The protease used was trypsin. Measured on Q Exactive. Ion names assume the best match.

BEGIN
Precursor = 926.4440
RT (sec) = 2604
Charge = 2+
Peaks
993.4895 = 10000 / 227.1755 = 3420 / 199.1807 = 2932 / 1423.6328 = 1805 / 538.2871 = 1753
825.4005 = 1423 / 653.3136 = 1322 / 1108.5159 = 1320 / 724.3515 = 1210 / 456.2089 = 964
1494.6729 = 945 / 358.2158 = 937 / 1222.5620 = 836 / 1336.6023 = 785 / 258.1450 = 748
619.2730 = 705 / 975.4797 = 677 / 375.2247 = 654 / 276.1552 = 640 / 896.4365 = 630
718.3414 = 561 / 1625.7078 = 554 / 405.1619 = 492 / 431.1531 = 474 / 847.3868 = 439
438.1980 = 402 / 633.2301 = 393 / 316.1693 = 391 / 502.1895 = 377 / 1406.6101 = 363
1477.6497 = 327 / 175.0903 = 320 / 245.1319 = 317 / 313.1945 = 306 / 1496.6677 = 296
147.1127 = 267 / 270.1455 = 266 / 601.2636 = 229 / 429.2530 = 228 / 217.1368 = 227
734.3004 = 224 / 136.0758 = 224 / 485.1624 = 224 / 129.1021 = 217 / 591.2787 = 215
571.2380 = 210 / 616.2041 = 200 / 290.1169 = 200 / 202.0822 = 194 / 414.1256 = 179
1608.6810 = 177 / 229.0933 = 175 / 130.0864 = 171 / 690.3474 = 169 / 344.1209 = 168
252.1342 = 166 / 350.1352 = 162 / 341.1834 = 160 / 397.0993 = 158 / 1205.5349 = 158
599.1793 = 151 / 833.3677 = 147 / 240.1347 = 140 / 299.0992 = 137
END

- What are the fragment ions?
  147.1127 [y1] | 276.1552 [y2] | 375.2247 [y3] | 538.2871 [y4] | 653.3136 [y5] | 724.3515 [y6] | 825.4005 [y7] | 896.4365 [y8] | 993.4895 [y9] | 1108.5159 [y10] | 1222.5620 [y11] | 1336.6023 [y12] | 1423.6328 [y13] | 1494.6729 [y14] | 1625.7078 [y15] | 227.1755 [b2] | 358.2158 [b3] | 429.2530 [b4] | 129.1021 [y1-H2O] | 130.0864 [y1-NH3] | 258.1450 [y2-H2O] | 975.4797 [y9-H2O] | 1205.5349 [y11-NH3] | 1406.6101 [y13-NH3] | 1608.6810 [y15-NH3] | 199.1807 [a2] | 202.0822 [internal SN] | 217.1368 [internal IM-CO] | 229.0933 [internal NN] | 245.1319 [internal IM] | 252.1342 [internal PAT-H2O] | 270.1455 [internal PAT] | 290.1169 [internal MAS] | 316.1693 [internal IMA] | 341.1834 [internal PATA] | 344.1209 [internal NND] | 350.1352 [internal ADY] | 431.1531 [internal SNND] | 456.2089 [internal PATAD] | 619.2730 [internal PATADY] | 136.0758 [Imm-Y]

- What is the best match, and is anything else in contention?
  IIMASNNDPATADYVEK, probability 0.99

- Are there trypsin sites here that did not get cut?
  No.

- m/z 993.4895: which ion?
  That peak, m/z 993.4895, is y9: the last 9 residues (PATADYVEK), charge 1+.